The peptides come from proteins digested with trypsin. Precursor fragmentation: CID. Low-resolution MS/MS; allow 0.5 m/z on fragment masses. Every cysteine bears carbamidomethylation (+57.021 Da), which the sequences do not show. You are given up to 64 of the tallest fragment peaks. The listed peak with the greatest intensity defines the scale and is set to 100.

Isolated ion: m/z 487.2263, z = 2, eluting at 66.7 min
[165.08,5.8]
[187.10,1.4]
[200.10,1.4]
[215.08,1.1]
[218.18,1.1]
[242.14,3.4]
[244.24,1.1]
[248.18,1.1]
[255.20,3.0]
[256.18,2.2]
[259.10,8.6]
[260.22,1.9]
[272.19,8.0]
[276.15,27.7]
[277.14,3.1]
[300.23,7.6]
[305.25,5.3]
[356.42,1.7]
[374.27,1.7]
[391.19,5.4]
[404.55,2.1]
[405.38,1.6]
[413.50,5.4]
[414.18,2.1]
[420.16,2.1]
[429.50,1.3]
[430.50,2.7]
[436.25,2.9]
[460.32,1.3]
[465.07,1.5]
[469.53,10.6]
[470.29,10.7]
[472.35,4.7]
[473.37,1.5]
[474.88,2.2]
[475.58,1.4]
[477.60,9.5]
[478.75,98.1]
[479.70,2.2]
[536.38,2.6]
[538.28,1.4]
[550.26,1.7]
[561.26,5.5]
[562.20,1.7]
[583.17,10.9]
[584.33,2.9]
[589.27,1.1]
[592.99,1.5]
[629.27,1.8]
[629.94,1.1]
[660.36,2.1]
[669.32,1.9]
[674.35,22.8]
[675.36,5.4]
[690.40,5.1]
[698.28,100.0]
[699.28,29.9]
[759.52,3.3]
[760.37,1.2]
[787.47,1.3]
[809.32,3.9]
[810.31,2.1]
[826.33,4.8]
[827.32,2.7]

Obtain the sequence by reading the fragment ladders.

The neutral mass is 972.438 Da for the 2+ precursor at m/z 487.2263.

Take water plus a proton (19.018) as the start and read the y series from the C-terminus:
y(n) 305.25: +286.23 = a gap of unknown composition
y(n) 436.25: +131.00 = M
y(n) 583.17: +146.92 = F
y(n) 698.28: +115.11 = D
y(n) 826.33: +128.05 = K/Q
Subtract the last y ion from the whole peptide (MH+): 147.12 = F

b ions in order from the N-terminus, measured from a proton (1.007):
b2 276.15: +275.14 = a gap that could be C(+57.02) + D, or F + K/Q, or K/Q + M(+15.99)
b3 391.19: +115.04 = D
b(n) 827.32: +436.13 = a gap of unknown composition
Interval from the last b ion to the full peptide (MH+ less H2O): 128.11 = K/Q

From b 827.32, y 305.25 and the neutral mass: 158.12 = a gap that could be A + S, or G + T

What the steps support is F(K/Q)DFM<158.12>(K/Q); they leave the rest open.

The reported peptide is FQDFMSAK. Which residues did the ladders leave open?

The gap of 158.12 is SA, calculated 158.069.
Whole peptide: calculated 972.438 Da, measured 972.438.

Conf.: 0.99
Assignments: y3 = 305.25 | y4 = 436.25 | y5 = 583.17 | y6 = 698.28 | y7 = 826.33 | b2 = 276.15 | b3 = 391.19 | b7 = 827.32 | b2-NH3 = 259.10 | y5 M+1 = 584.33 | y6 M+1 = 699.28